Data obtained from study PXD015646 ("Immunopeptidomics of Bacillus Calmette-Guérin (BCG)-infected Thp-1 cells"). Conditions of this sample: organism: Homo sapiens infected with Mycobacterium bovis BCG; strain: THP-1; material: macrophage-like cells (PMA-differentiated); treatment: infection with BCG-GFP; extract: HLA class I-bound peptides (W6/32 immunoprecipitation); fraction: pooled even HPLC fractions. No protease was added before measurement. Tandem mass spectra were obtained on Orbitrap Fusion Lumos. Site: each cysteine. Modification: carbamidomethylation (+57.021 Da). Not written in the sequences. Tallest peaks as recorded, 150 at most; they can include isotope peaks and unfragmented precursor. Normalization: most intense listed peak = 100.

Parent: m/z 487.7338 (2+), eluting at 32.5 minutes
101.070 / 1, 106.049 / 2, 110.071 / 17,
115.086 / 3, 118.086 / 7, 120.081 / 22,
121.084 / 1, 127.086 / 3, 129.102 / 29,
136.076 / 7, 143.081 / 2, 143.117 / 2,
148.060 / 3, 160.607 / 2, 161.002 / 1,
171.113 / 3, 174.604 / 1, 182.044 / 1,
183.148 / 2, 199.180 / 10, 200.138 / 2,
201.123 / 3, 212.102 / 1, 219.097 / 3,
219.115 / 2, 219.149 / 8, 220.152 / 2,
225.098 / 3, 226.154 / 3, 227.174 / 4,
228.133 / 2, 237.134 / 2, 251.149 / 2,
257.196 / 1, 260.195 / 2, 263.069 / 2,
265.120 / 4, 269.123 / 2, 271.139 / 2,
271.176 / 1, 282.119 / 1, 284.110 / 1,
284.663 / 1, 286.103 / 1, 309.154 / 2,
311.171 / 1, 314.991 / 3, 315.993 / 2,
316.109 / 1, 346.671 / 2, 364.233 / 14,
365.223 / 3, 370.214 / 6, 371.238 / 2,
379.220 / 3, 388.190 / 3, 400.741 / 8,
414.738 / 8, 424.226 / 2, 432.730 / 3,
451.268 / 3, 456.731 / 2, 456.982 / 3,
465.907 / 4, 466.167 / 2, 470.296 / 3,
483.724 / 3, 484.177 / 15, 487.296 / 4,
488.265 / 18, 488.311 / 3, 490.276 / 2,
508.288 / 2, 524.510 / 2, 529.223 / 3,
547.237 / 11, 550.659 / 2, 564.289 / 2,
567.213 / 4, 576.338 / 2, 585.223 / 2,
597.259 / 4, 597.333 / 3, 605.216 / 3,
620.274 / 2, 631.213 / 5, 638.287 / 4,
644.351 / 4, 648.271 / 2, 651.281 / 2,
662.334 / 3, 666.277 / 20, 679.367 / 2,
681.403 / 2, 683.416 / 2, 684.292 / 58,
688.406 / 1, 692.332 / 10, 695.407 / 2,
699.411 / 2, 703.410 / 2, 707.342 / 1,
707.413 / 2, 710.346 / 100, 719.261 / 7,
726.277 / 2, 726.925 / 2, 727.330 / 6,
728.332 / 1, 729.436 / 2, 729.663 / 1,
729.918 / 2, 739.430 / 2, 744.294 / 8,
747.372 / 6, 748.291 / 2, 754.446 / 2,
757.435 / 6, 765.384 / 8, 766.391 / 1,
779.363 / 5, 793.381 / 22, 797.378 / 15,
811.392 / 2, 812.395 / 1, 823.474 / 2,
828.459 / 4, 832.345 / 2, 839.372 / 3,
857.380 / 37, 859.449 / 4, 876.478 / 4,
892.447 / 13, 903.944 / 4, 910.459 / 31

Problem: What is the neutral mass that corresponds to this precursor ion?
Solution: 973.453 Da = 2 × (m/z − 1.00728).

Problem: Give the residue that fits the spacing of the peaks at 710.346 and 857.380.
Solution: The separation is 147.034, consistent with methionine (M) with oxidation at residue mass 147.035.

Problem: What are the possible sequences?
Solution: ILHSGSDM(ox)V
Est. probability: 0.99

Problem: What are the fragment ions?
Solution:
- imm(H), 110.071
- y1, 118.086
- a2, 199.180
- y2-CH4SO, 201.123
- b2, 227.174
- y2, 265.120
- int(HSG), 282.119
- b7-H2O++, 346.671
- b3, 364.233
- b4, 451.268
- b5-H2O, 490.276
- b5, 508.288
- y6-CH4SO, 547.237
- y7-CH4SO, 684.292
- b7-H2O, 692.332
- b7, 710.346
- y7, 748.291
- b8-CH4SO, 793.381
- y8-CH4SO, 797.378
- b8-H2O, 839.372
- b8, 857.380

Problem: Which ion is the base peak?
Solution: The ion b7 gives the peak at m/z 710.346; it corresponds to the first 7 residues (ILHSGSD), charge 1+.